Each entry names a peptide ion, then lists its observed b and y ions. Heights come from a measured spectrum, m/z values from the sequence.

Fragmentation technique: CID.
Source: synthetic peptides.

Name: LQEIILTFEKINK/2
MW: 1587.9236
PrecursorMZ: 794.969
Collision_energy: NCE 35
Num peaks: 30
242.150 12 b2+
261.156 10 y2+
371.193 34 b3+
374.240 12 y3+
389.727 1 y6++
440.250 3 y7++
484.277 38 b4+
502.335 22 y4+
553.334 6 y9++
597.361 18 b5+
608.353 5 b10++
609.876 7 y10++
631.377 17 y5+
674.398 33 y11++
710.445 24 b6+
721.916 9 b12++
738.427 31 y12++
778.446 61 y6+
811.492 5 b7+
879.493 85 y7+
958.561 5 b8+
992.578 100 y8+
1087.603 18 b9+
1105.662 86 y9+
1215.698 6 b10+
1218.746 28 y10+
1328.782 24 b11+
1347.788 35 y11+
1442.825 13 b12+
1475.847 1 y12+

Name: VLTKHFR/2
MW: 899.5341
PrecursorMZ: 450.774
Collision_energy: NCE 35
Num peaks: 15
175.119 18 y1+
213.160 16 b2+
290.184 1 b5++
294.174 6 y4++
314.207 11 b3+
322.187 29 y2+
344.698 56 y5++
401.240 26 y6++
442.302 100 b4+
459.246 66 y3+
579.361 1 b5+
587.341 21 y4+
688.389 72 y5+
726.430 8 b6+
801.473 1 y6+

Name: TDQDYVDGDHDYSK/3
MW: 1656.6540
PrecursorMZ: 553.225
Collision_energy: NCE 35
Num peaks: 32
199.108 3 y3++
217.082 13 b2+
234.145 2 y2+
325.151 3 y5++
345.140 2 b3+
382.664 1 y6++
397.208 5 y3+
411.175 16 y7++
460.167 8 b4+
468.688 12 y8++
512.235 4 y4+
518.223 23 y9++
573.720 2 b10++
599.754 26 y10++
623.231 3 b5+
631.234 2 b11++
649.294 4 y5+
657.268 58 y11++
712.766 68 b12++
721.297 100 y12++
722.299 11 b6+
756.281 2 b13++
764.321 2 y6+
821.342 8 y7+
837.326 15 b7+
894.348 1 b8+
936.369 2 y8+
1009.375 1 b9+
1035.438 2 y9+
1146.433 1 b10+
1198.501 1 y10+
1261.460 1 b11+

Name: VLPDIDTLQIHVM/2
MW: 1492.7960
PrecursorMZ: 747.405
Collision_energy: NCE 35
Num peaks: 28
213.160 1 b2+
249.127 1 y2+
310.213 1 b3+
386.186 2 y3+
421.234 1 y7++
425.239 1 b4+
499.270 2 y4+
535.289 1 y9++
538.324 1 b5+
592.803 1 y10++
627.328 5 y5+
641.329 100 y11++
653.350 1 b6+
672.880 2 b12++
697.871 1 y12++
740.412 1 y6+
754.398 1 b7+
841.460 2 y7+
867.482 3 b8+
956.487 5 y8+
995.541 2 b9+
1069.571 1 y9+
1108.625 2 b10+
1184.598 1 y10+
1245.684 1 b11+
1281.651 5 y11+
1344.752 1 b12+
1394.735 1 y12+

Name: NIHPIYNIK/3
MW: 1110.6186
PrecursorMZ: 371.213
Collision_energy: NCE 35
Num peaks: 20
147.113 3 y1+
183.100 5 b3++
187.624 2 y3++
228.134 15 b2+
260.197 2 y2+
269.155 8 y4++
288.169 2 b5++
365.193 12 b3+
369.700 1 b6++
374.224 2 y6++
374.240 2 y3+
442.753 100 y7++
462.246 1 b4+
499.295 64 y8++
537.303 18 y4+
650.387 1 y5+
738.393 1 b6+
747.440 6 y6+
852.436 1 b7+
965.520 1 b8+